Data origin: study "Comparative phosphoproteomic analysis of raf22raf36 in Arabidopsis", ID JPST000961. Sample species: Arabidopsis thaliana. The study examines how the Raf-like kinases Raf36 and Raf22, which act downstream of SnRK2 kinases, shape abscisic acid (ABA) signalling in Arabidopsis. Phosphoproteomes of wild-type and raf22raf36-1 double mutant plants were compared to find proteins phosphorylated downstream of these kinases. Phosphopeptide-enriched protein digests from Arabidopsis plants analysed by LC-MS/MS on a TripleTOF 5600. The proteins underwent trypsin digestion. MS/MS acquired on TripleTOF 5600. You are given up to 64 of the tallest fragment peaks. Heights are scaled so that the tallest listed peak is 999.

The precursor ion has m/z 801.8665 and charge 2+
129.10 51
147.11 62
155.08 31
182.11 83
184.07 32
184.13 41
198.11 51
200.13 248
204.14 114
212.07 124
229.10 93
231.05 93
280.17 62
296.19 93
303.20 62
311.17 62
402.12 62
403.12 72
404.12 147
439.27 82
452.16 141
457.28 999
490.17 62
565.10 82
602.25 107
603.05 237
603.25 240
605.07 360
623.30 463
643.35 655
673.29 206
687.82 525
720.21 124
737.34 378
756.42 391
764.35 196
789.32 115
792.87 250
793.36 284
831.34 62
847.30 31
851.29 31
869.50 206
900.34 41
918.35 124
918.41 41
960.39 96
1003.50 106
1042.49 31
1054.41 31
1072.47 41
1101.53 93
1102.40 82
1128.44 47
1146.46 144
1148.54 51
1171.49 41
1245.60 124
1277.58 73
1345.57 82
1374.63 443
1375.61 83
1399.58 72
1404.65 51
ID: NNPC[+305.0682]LIGEPGVGK [probable]
PTMs: glutathionylation on C4; Calculated monoisotopic mass: 1601.7178 Da; Precursor mass error: +0.4 ppm; Matched intensity: 50%; Cleavages seen: 9 of 12; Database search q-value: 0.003; Order not shown by the fragments: G7-E8, P9-G10
Fragment annotation: 457.28 = y5; 643.35 = y7; 687.82 = y11 2+; 1374.63 = y11; 756.42 = y8; 793.36 = prec-NH3 2+; 792.87 = prec-H2O 2+; 869.50 = y9; 1146.46 = b8; 212.07 = b2-NH3; 789.32 = int PC[+305.0682]LIG; 204.14 = y2; 960.39 = b6; 229.10 = b2; 1277.58 = y10; 1399.58 = b11; 147.11 = y1; 303.20 = y3; 129.10 = y1-H2O; 1128.44 = b8-H2O; 847.30 = b5